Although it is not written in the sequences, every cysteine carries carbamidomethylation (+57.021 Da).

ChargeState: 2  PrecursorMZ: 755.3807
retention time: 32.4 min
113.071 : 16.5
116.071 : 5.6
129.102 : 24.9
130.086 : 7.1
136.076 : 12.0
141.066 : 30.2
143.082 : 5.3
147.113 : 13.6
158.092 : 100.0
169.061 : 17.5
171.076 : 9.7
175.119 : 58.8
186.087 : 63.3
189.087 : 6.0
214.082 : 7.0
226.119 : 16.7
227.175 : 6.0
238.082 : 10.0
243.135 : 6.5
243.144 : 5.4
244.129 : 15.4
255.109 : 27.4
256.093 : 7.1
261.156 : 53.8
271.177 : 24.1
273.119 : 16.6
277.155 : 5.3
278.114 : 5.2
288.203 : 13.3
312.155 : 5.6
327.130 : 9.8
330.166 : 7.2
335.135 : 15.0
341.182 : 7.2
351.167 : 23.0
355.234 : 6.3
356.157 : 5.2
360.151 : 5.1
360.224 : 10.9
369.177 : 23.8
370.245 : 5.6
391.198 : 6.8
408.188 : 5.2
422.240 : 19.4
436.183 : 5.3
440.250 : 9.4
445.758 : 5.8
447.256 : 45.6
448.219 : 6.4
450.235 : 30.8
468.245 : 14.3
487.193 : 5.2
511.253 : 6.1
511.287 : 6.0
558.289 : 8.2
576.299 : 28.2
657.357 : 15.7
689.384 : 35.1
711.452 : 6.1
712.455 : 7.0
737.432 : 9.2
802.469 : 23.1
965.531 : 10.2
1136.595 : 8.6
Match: NASTGNYLLESVNK
Probability: 0.99
Mods: none | Chemical formula: C64H104N18O24 | Mass error: -0.2 ppm | Cleavages seen: 11 of 13 | From protein: Plasminogen activator inhibitor 2 (SERPINB2, P05120) | Location: 115-128 | Species: Homo sapiens
Peak assignments: 147.113 y1 | 261.156 y2 | 360.224 y3 | 447.256 y4 | 576.299 y5 | 689.384 y6 | 802.469 y7 | 965.531 y8 | 1136.595 y10 | 186.087 b2 | 273.119 b3 | 129.102 y1-H2O | 130.086 y1-NH3 | 243.144 y2-H2O | 244.129 y2-NH3 | 558.289 y5-H2O | 169.061 b2-NH3 | 255.109 b3-H2O | 256.093 b3-NH3 | 356.157 b4-H2O | 158.092 a2 | 171.076 internal ST-H2O | 189.087 internal ST | 227.175 internal LL | 243.135 internal LE | 277.155 internal YL | 278.114 internal NY | 312.155 internal LES-H2O | 330.166 internal LES | 335.135 internal GNY | 360.151 internal STGN | 391.198 internal NYL | 436.183 internal TGNY | 448.219 internal GNYL | 136.076 Imm-Y

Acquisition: Sample species: Homo sapiens. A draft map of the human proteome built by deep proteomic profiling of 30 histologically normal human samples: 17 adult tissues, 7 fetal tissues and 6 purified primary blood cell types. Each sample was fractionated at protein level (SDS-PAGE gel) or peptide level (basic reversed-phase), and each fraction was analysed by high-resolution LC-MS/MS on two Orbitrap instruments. Dissociation method: HCD.